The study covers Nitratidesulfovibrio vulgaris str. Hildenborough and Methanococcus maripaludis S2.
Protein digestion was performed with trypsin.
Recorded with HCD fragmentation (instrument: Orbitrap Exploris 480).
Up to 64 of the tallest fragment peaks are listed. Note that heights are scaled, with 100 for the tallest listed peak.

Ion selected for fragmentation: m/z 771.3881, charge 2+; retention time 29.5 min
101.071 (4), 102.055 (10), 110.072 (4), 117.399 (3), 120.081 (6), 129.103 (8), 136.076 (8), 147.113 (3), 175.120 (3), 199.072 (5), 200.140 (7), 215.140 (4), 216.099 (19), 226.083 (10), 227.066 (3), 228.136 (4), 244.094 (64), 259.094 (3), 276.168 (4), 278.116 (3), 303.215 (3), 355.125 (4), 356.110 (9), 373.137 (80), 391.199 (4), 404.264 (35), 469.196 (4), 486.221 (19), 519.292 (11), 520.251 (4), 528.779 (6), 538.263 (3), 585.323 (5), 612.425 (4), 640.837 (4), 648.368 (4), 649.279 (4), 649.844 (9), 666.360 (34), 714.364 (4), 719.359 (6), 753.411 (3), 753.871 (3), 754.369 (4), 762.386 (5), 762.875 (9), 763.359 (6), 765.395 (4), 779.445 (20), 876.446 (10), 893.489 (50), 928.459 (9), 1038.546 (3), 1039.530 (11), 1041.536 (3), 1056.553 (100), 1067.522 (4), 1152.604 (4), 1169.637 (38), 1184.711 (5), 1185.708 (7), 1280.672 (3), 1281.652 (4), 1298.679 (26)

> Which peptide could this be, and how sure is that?
1) NEEIYNIFDTRK (prob. 0.99)

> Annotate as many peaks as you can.
- 102.055: E immonium
- 120.081: F immonium
- 129.103: y1-H2O
- 136.076: Y immonium
- 147.113: y1
- 200.140: internal NI-CO
- 216.099: a2
- 226.083: b2-H2O
- 227.066: b2-NH3
- 228.136: internal NI
- 244.094: b2
- 259.094: internal EE
- 278.116: internal YN
- 303.215: y2
- 355.125: b3-H2O
- 356.110: b3-NH3
- 373.137: b3
- 391.199: internal IYN
- 404.264: y3
- 469.196: b4-NH3
- 486.221: b4
- 519.292: y4
- 520.251: internal FDTR
- 528.779: y8²⁺
- 585.323: y9²⁺
- 640.837: y10-H2O²⁺
- 649.844: y10²⁺
- 666.360: y5
- 714.364: y11²⁺
- 762.386: prec-H2O²⁺
- 762.875: prec-NH3²⁺
- 779.445: y6
- 893.489: y7
- 1038.546: y8-H2O
- 1039.530: y8-NH3
- 1056.553: y8
- 1152.604: y9-NH3
- 1169.637: y9
- 1280.672: y10-H2O
- 1281.652: y10-NH3
- 1298.679: y10

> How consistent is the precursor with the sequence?
By calculation the m/z is 771.3834, which means an error of +6.1 ppm.

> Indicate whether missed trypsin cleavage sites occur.
1 left uncut: after R11.

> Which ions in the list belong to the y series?
y1, y2, y3, y4, y5, y6, y7, y8, y9, y10 and y11.

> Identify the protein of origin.
HMGL-like domain protein (DVU_0398, Q72F17, Nitratidesulfovibrio vulgaris), residues 361 to 372.